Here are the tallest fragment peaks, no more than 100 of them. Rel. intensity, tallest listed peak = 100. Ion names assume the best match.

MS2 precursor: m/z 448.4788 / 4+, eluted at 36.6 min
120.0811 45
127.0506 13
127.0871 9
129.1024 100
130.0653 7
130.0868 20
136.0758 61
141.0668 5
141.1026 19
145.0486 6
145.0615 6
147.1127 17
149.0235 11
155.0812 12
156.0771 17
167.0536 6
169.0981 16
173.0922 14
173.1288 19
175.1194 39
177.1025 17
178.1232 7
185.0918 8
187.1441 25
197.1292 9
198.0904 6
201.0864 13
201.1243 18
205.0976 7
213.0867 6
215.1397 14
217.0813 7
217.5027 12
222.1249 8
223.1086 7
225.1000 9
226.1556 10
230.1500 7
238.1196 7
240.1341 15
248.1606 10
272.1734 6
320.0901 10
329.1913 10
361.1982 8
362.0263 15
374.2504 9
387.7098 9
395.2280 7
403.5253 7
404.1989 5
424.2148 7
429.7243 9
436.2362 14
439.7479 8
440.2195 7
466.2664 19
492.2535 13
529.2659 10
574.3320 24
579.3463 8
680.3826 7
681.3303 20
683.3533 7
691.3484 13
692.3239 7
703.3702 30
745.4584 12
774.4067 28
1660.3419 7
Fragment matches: 175.12 y1; 374.25 y3; 574.33 y5; 703.37 y6; 774.41 y7; 387.71 y7++; 436.24 y8++; 201.09 b2; 529.27 b5; 692.32 b6; 440.22 b4-H2O; 173.09 a2; 136.08 Imm-Y
Possible identities: {"AEKEAYIDPAEAEKAR": "99%"}
Modified residues: none; Elemental formula: C77H123N21O28; Error: +0.8 ppm; Intensity explained: 27%; Bonds covered: 9 of 15; Order not shown by the fragments: A1-E2, K3-A5, I7-D8, A12-E13, K14-A15

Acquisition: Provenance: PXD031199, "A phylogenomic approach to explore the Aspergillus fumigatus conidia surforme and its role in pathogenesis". Recorded for this sample: material: conidial surface peptides (trypsin shaving); medium: potato dextrose agar. The peptides come from proteins digested with trypsin. Spectra from Q Exactive HF.